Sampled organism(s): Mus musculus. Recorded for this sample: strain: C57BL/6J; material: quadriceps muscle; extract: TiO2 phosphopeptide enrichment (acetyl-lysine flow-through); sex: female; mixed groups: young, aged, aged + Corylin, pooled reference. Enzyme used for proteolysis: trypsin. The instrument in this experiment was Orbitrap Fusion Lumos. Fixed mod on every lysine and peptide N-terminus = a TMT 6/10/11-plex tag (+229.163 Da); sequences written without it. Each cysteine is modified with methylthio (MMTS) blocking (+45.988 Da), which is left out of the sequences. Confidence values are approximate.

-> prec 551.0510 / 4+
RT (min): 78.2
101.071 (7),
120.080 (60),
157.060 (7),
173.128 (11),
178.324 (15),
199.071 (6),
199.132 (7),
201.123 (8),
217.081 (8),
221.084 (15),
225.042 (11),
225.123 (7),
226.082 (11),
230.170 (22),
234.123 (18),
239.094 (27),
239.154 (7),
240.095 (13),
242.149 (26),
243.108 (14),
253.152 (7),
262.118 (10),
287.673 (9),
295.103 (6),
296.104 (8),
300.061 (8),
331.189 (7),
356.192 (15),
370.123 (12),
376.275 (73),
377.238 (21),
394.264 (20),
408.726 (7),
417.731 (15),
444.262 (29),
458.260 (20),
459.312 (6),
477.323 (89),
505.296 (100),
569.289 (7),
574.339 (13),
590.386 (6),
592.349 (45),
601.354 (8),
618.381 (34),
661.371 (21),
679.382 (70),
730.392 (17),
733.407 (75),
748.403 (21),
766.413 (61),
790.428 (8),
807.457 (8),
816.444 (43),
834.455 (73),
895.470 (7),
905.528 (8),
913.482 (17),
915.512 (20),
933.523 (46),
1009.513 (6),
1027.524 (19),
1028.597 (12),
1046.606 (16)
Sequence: FQLDTVLQNFSSDTK [99%]
Mods: only the fixed ones; Calculated monoisotopic mass: 2200.1781 Da; Precursor error: -1.5 ppm; Share of listed intensity explained: 80%; Backbone bonds with an ion: 14 of 14; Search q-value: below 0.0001; From protein: Nebulin (Neb, A0A571BF58); Location: 402-416; Organism: Mus musculus; Precursor neutral mass: 2200.175 Da; Order taken from the database: none
Identified fragments:
376.275 y_1
477.323 y_2
592.349 y_3
679.382 y_4
766.413 y_5
913.482 y_6
1027.524 y_7
377.238 b_1
505.296 b_2
618.381 b_3
733.407 b_4
834.455 b_5
933.523 b_6
1046.606 b_7
459.312 y_2-H2O
574.339 y_3-H2O
287.673 y_3-H2O^2+
661.371 y_4-H2O
331.189 y_4-H2O^2+
748.403 y_5-H2O
895.470 y_6-H2O
1009.513 y_7-H2O
569.289 y_8-H2O^2+
601.354 b_3-NH3
816.444 b_5-H2O
915.512 b_6-H2O
1028.597 b_7-H2O
590.386 a_3
905.528 a_6
173.128 TV-CO internal
199.071 DT-H2O internal
201.123 TV internal
217.081 DT internal
234.123 NF-CO internal
242.149 QL internal
243.108 QN internal
262.118 NF internal
356.192 LQN internal
101.071 immonium Q
120.080 immonium F
230.170 intact tag